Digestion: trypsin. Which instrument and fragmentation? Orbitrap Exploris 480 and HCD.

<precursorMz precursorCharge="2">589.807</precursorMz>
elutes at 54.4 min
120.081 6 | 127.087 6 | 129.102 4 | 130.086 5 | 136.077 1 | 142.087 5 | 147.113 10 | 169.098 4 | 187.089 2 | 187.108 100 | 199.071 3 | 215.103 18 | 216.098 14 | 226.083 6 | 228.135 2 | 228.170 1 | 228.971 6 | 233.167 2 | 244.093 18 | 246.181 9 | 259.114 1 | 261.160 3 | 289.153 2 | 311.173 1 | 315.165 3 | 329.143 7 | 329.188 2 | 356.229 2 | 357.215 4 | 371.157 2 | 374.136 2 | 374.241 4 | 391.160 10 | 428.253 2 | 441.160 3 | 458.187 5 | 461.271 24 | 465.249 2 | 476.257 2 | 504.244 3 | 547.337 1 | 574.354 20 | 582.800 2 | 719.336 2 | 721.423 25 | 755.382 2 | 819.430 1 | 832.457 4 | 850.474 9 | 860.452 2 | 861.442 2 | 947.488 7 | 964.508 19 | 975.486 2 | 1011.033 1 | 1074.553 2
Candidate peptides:
#1 DVNEFLSQVK, probability 99%
Formula: C52H83N13O18 | Theoretical neutral mass: 1177.5979 Da | Intensity explained: 86% | Bond coverage: 8 of 9 | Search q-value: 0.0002 | Neutral mass: 1177.599 Da | Order taken from the database: D1-V2
Peak annotations: 147.113: y1, 246.181: y2, 374.241: y3, 461.271: y4, 574.354: y5, 721.423: y6, 850.474: y7, 964.508: y8, 215.103: b2, 329.143: b3, 458.187: b4, 129.102: y1-H2O, 130.086: y1-NH3, 228.170: y2-H2O, 356.229: y3-H2O, 357.215: y3-NH3, 832.457: y7-H2O, 947.488: y8-NH3, 441.160: b4-NH3, 187.108: a2, 216.098: int SQ, 226.083: int NE-H2O, 228.135: int QV, 233.167: int FL-CO, 244.093: int NE, 261.160: int FL, 315.165: int SQV, 391.160: int NEF, 428.253: int LSQV, 504.244: int NEFL, 120.081: immonium F